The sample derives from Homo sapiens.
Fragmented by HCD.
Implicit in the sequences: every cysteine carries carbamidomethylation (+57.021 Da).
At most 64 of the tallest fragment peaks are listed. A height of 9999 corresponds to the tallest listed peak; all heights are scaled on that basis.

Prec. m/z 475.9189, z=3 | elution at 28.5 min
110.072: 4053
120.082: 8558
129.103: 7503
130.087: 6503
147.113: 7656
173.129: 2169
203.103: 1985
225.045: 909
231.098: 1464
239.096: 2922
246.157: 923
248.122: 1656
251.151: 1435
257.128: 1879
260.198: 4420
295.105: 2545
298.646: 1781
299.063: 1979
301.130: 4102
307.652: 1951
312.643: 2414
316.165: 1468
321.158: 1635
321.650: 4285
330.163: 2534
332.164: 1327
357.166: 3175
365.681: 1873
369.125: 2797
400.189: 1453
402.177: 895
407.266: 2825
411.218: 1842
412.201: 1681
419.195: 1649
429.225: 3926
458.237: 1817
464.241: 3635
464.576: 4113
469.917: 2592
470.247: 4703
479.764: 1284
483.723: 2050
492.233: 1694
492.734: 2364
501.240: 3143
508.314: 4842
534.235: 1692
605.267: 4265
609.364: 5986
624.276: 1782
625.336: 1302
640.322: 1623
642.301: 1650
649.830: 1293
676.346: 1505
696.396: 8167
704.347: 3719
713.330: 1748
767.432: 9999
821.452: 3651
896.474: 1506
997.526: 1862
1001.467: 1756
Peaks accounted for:
- 110.072: imm. H
- 120.082: imm. F
- 129.103: y1-H2O
- 130.087: y1-NH3
- 147.113: y1
- 203.103: int. TT
- 231.098: int. TE
- 257.128: b4-NH3^2
- 260.198: y2
- 301.130: int. YH
- 321.158: b5-H2O^2
- 321.650: b5-NH3^2
- 330.163: b5^2
- 357.166: b6-NH3^2
- 365.681: b6^2
- 400.189: b7-H2O^2
- 402.177: int. YHT
- 407.266: y3
- 411.218: b3-H2O
- 412.201: b3-NH3
- 429.225: b3
- 469.917: precursor-H2O^3
- 470.247: precursor-NH3^3
- 501.240: b9-H2O^2
- 508.314: y4
- 609.364: y5
- 640.322: b11^2
- 696.396: y6
- 713.330: b6-NH3
- 767.432: y7
- 896.474: y8
- 997.526: y9
- 1001.467: b9-H2O
Top candidate: KYHTEASTTFIK (confidence 99%)
Calculated mass: 1424.7300 Da
Matched intensity: 65%
Organism: Homo sapiens
Stretches of unproven order: K1-H3